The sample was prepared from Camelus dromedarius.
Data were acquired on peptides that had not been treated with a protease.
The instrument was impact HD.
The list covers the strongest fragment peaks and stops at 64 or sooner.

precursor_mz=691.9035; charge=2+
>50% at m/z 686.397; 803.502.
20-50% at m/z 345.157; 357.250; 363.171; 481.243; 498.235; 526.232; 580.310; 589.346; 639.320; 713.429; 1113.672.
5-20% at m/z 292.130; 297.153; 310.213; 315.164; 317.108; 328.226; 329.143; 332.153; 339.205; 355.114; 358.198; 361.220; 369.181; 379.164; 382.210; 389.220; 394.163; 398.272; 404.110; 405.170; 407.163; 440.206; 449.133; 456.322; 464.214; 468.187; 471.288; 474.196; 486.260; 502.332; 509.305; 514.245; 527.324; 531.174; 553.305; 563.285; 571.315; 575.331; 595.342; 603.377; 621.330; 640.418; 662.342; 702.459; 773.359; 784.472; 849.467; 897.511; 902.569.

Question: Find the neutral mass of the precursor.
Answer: Subtract 1.00728 from the m/z and multiply the result by 2: 1381.792 Da.

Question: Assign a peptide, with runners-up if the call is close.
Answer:
  PTAPNVTVTRLTL (confidence 99%)

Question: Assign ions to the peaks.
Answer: {"328.23": "y3-H2O+", "382.21": "internal APNV", "464.21": "b5-NH3+", "481.24": "b5+", "502.33": "y4+", "563.29": "b6-NH3+", "580.31": "b6+", "603.38": "y5+", "702.46": "y6+", "803.50": "y7+", "902.57": "y8+", "1113.67": "y10+"}

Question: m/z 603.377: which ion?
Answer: You are looking at y5+ at m/z 603.377, which corresponds to the last 5 residues (TRLTL), charge 1+.

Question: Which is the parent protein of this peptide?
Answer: Rho GDP-dissociation inhibitor 2 (Cadr_000029217, A0A5N4C5V8), residues 148 to 160.